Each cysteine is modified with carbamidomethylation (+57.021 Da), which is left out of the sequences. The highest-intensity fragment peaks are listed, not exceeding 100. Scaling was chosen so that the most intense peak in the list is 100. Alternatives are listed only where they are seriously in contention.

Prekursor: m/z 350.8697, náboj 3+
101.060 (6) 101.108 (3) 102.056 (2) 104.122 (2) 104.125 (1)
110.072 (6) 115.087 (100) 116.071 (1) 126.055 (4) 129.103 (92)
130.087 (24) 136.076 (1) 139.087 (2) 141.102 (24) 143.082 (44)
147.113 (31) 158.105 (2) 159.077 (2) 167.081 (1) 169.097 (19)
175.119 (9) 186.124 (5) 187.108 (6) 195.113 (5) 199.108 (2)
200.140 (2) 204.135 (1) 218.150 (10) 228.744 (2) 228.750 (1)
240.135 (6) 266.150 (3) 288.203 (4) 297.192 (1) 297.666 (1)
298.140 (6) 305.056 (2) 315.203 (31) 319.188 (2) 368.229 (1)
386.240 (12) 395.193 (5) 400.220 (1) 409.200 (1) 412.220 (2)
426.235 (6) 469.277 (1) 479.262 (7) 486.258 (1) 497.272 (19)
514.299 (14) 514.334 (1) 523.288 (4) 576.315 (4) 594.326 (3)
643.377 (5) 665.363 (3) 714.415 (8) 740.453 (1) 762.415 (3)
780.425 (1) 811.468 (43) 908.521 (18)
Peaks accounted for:
- y1, 147.11
- y2, 218.15
- y3, 315.20
- y3²⁺, 158.11
- y4, 386.24
- y5, 514.33
- y6, 643.38
- y7, 714.42
- y8, 811.47
- y9, 908.52
- b2, 143.08
- b3, 240.14
- b7, 665.36
- y1-H2O, 129.10
- y1-NH3, 130.09
- y2-H2O, 200.14
- y3-H2O, 297.19
- y4-H2O, 368.23
- a2, 115.09
- internal AP-CO, 141.10
- internal AP, 169.10
- internal PP, 195.11
- internal APP, 266.15
- internal PAE, 298.14
- internal PPAE, 395.19
- internal AEKA, 400.22
- internal PAEK, 426.24
- internal PAEKA, 497.27
- internal PPAEK, 523.29
- internal PPAEKA, 594.33
- immonium K, 101.11
- immonium E, 102.06
Top candidate: AAPPAEKAPAK
Confidence in the match: high, 99%
Modified residues: none | Calculated monoisotopic mass: 1049.5869 Da | Explained intensity: 84% | Bonds covered: 9 of 10 | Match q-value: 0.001 | Protein match: Histone H1.2 (H1-2, P15864) | Position in protein: 11-21 | Species: Mus musculus | Observed mass: 1049.587 Da | Residues the ladder does not order: none

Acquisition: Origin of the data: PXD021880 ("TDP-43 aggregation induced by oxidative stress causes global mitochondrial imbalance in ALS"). This sample is of Mus musculus origin. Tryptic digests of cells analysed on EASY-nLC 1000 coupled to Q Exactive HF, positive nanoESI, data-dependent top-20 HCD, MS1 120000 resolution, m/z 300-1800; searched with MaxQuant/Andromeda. Proteolysis: trypsin. Instrument of acquisition: Q Exactive HF. The peak lists were processed by MaxQuant, which moves fragments of known charge to their 1+ m/z.